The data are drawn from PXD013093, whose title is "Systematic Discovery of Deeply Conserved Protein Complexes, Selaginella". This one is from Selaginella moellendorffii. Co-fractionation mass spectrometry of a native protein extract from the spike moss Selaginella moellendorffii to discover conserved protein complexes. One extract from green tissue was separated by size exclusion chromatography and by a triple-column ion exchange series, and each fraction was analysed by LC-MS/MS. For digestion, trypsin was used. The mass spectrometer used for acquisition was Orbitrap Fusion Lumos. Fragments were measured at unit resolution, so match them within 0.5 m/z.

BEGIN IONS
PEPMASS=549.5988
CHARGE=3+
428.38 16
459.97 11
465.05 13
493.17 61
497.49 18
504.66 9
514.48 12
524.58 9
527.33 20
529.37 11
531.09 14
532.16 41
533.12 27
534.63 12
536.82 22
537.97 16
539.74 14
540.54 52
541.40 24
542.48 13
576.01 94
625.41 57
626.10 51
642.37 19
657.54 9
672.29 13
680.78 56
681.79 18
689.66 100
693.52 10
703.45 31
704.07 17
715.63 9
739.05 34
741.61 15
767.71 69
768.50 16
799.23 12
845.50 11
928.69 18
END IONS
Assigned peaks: 845.50 -> y7, 532.16 -> y9^2, 576.01 -> y10^2, 625.41 -> y11^2, 689.66 -> y12^2, 739.05 -> y13^2, 493.17 -> y13^3, 767.71 -> y14^2, 693.52 -> b13^2
Match: LGVQVSAFDDDTHSR
Match confidence: 0.99
Modified residues: none
Precursor error: +3.0 ppm
Bonds covered: 8 of 14
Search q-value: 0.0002
Measured neutral mass: 1645.775 Da